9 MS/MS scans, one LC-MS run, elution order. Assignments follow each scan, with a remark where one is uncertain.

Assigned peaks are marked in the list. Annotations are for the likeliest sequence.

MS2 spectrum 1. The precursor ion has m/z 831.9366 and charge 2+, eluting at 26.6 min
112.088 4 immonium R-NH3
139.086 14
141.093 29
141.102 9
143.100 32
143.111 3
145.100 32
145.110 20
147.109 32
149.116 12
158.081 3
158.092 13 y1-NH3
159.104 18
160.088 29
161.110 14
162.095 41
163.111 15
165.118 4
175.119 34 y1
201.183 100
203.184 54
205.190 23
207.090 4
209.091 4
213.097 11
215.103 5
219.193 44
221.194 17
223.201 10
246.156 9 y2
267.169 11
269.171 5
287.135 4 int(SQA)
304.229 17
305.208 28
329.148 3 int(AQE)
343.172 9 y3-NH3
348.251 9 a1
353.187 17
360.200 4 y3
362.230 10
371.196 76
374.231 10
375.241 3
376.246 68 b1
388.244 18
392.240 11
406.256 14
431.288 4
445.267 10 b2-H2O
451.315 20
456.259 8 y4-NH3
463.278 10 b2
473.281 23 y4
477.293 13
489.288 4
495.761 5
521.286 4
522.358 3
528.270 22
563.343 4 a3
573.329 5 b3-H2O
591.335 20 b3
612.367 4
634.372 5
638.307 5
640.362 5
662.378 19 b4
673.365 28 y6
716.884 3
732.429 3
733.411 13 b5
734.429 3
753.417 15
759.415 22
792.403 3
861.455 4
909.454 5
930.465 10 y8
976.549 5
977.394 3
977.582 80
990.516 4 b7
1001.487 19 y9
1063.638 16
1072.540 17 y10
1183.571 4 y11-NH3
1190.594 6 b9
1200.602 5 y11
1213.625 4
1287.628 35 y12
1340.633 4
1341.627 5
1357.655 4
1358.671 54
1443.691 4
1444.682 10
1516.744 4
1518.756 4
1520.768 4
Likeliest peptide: [iTRAQ8plex]-ASQAAQEAEINAR
Chance of being right: 0.99

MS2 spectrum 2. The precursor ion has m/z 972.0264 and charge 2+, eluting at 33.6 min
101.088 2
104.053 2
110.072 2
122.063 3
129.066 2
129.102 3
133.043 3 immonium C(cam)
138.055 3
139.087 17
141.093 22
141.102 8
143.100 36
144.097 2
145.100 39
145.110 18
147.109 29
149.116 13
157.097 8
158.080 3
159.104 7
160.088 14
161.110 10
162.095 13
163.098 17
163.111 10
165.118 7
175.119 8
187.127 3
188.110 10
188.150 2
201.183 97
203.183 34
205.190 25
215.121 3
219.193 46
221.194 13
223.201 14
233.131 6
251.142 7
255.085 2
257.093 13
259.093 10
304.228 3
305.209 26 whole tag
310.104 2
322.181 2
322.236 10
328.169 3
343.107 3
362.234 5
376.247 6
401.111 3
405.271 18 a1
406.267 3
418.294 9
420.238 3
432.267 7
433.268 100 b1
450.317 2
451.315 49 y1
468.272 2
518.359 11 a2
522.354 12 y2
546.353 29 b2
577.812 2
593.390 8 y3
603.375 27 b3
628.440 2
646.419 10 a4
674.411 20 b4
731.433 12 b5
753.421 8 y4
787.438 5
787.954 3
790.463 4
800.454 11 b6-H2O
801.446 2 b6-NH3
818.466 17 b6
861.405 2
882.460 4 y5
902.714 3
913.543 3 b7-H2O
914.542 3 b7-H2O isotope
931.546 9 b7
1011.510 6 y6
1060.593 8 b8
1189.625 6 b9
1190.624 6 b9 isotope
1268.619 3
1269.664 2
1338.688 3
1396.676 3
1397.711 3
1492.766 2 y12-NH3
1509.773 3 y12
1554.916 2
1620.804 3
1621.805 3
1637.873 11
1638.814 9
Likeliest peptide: [iTRAQ8plex]-QLGAGSIEEC[Carbamidomethyl]AAK[iTRAQ8plex] at M+1
Chance of being right: 0.99

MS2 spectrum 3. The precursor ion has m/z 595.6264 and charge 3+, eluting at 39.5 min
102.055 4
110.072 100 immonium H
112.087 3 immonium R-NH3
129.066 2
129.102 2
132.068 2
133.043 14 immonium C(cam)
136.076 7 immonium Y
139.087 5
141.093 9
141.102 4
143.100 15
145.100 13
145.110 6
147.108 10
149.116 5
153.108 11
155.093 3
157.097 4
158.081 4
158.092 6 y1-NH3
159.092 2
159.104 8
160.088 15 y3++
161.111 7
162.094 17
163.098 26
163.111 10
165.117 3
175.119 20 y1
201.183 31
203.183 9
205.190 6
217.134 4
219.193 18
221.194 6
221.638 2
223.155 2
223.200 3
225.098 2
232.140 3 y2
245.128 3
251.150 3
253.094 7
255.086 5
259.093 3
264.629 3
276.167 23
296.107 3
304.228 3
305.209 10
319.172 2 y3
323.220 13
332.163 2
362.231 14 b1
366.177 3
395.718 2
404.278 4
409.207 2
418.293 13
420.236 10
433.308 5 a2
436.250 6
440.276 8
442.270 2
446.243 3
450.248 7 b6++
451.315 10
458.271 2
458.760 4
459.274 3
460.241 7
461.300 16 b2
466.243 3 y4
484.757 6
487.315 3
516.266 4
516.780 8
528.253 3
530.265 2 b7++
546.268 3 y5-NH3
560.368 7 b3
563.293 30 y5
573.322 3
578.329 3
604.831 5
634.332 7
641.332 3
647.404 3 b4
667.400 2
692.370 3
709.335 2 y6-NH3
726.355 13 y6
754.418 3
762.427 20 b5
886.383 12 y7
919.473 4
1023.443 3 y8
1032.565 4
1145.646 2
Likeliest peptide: [iTRAQ8plex]-GVVSDHC[Carbamidomethyl]YPFSGR
Chance of being right: 0.99

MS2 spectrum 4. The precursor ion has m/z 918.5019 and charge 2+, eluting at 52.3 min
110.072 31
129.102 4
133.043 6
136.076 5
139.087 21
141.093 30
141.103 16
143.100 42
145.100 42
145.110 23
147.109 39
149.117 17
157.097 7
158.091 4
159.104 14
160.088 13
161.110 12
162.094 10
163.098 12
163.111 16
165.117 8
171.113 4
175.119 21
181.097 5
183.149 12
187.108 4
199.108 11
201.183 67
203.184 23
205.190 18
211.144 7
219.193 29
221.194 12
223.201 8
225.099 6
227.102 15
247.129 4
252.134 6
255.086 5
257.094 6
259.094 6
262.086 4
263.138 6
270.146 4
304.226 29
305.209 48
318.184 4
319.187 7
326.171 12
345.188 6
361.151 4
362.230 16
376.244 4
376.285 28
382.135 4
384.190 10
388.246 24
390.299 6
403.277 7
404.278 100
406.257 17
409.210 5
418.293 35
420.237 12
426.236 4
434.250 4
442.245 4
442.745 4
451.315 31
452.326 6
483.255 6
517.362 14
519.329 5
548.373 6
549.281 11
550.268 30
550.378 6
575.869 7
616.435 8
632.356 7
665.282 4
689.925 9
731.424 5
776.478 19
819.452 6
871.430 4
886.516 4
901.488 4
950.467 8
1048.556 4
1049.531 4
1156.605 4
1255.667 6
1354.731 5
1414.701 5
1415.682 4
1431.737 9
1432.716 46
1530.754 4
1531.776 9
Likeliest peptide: none found

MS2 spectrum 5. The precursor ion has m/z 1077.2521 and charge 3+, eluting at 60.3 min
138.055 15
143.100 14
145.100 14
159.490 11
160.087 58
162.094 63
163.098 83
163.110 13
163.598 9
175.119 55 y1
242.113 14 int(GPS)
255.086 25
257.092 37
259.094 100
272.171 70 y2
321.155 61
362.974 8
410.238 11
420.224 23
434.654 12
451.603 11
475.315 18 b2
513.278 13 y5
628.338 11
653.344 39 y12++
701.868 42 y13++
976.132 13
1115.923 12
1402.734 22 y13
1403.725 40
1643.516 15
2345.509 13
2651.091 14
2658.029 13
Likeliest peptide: [iTRAQ8plex]-AVTTVTQSTPVPGPSVPPPEELQVSPGPR at M+1
Chance of being right: 0.60

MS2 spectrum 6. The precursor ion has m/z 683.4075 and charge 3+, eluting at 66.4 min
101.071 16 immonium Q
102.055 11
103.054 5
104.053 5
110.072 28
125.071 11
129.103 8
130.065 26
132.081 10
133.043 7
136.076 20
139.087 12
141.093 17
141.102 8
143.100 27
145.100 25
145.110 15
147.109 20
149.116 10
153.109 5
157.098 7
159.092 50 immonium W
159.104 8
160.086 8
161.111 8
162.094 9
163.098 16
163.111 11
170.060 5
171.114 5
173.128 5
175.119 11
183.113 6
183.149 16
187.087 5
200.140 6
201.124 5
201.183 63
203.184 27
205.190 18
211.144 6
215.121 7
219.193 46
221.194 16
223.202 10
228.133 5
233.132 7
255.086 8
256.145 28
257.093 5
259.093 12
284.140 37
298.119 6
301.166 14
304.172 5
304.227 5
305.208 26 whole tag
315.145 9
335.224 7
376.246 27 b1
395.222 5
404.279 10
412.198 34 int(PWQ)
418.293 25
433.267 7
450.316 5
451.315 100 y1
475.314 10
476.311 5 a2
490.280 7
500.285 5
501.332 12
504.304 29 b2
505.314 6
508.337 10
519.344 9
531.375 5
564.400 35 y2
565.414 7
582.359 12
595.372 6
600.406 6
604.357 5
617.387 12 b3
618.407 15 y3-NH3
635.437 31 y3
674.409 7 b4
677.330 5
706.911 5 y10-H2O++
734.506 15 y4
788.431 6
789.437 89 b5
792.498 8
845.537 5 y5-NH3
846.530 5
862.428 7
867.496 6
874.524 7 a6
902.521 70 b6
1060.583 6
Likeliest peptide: [iTRAQ8plex]-AQLGDLPWQVAIK[iTRAQ8plex] at M+1
Chance of being right: 0.98

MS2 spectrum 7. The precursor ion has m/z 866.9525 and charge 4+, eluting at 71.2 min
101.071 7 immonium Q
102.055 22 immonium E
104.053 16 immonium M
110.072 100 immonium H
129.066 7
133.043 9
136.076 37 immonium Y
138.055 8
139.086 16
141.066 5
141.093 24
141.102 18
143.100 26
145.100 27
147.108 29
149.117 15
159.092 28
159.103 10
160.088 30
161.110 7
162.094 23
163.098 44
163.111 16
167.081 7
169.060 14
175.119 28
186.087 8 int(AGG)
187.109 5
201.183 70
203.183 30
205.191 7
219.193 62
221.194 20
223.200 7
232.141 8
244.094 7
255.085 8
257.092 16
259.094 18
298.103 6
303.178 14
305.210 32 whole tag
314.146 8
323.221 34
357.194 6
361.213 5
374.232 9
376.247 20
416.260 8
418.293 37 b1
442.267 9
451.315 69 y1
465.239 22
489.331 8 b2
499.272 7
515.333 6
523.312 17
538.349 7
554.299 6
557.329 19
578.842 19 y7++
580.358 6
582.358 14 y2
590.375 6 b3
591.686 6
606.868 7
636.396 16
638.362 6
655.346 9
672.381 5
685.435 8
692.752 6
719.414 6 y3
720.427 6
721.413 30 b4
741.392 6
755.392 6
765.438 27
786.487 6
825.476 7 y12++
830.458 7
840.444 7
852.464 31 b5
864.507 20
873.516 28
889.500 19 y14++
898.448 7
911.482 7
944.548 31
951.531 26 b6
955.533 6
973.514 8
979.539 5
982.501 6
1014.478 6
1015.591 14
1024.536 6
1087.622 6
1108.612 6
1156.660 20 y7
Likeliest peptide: [iTRAQ8plex]-LATMMVQGQ[Deamidated]EYEAGGSVIHPLNLHMK[iTRAQ8plex] at M+1
Chance of being right: 0.35
Also possible: [iTRAQ8plex]-LATMMVQGQEYEAGGSVIHPLNLHMK[iTRAQ8plex] at M+2, 0.30; [iTRAQ8plex]-LATMMVQ[Deamidated]GQEYEAGGSVIHPLNLHMK[iTRAQ8plex] at M+1, 0.25

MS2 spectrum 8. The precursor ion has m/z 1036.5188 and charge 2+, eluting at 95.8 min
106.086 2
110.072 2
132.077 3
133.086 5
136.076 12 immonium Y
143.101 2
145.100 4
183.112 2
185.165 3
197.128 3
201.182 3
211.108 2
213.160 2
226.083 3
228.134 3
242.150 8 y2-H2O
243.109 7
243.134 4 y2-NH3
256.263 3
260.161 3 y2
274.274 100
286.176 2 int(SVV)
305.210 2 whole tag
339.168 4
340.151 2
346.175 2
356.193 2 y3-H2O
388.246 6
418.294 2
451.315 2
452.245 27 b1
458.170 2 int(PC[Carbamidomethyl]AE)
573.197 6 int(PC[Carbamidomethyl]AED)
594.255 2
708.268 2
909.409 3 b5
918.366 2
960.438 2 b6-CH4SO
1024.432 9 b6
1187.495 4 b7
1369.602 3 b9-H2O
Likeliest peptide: [iTRAQ8plex]-M[Oxidation]PC[Carbamidomethyl]AEDYLSVVLNQL
Chance of being right: 0.90

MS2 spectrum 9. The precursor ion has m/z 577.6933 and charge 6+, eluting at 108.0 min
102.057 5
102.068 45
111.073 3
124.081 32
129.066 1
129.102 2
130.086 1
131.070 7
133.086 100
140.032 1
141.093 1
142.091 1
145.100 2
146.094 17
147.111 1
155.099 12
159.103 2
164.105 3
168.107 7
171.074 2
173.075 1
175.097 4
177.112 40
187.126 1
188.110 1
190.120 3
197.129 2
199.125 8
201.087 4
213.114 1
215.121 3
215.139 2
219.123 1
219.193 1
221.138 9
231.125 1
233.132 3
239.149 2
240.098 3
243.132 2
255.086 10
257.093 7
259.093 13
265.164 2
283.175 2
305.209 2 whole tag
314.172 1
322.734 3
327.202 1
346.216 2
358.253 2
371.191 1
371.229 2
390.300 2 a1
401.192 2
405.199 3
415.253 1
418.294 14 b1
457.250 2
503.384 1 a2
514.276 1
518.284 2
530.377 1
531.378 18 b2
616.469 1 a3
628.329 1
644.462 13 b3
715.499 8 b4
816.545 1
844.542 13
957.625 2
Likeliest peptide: [iTRAQ8plex]-LLLAAK[iTRAQ8plex]SLSVDPGAPNAK[iTRAQ8plex]NLLAAAAR at M+3
Chance of being right: 0.50

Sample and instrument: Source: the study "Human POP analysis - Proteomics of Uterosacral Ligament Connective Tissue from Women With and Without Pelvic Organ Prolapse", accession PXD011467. Sample from Homo sapiens. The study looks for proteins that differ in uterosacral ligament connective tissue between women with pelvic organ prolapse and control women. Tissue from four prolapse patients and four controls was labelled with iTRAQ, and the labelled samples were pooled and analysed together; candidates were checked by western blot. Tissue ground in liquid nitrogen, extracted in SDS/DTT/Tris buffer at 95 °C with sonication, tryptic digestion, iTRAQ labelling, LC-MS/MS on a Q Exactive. The sample: material: uterosacral ligament connective tissue. Digested with trypsin. These spectra were measured on Q Exactive.